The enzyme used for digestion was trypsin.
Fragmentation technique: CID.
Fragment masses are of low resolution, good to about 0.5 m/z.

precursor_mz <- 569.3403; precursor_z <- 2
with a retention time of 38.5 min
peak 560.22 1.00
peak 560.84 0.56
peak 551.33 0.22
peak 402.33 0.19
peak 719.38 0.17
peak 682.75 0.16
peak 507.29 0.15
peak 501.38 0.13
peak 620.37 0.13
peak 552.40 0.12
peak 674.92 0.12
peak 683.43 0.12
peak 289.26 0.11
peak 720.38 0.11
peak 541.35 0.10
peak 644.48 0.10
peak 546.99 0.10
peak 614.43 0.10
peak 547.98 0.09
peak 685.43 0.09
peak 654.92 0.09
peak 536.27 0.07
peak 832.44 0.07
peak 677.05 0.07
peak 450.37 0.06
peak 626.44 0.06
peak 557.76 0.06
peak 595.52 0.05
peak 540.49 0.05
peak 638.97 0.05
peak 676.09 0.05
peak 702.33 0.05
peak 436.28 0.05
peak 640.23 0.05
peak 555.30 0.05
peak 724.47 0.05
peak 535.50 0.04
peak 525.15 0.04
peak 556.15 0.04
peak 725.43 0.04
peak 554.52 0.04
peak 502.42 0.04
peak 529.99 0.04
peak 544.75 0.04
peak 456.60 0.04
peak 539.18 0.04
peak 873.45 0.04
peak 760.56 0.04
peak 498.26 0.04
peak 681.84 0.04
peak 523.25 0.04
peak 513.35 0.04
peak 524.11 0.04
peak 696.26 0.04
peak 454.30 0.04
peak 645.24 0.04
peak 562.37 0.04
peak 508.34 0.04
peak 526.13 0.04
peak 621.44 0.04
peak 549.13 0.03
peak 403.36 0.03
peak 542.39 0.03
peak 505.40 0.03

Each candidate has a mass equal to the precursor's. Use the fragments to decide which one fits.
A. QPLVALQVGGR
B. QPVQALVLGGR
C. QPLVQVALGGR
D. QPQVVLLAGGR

Best fit: B

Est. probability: 99%
Fragment assignments:
- p-H2O 2+, 560.22
- y4, 402.33
- b7-NH3, 719.38
- b5-NH3, 507.29
- y5, 501.38
- b6-NH3, 620.37
- y3, 289.26
- y6, 614.43
- y7, 685.43
- b4-NH3, 436.28
- y5 13C, 502.42
- b5-NH3 13C, 508.34
- b6-NH3 13C, 621.44
- y4 13C, 403.36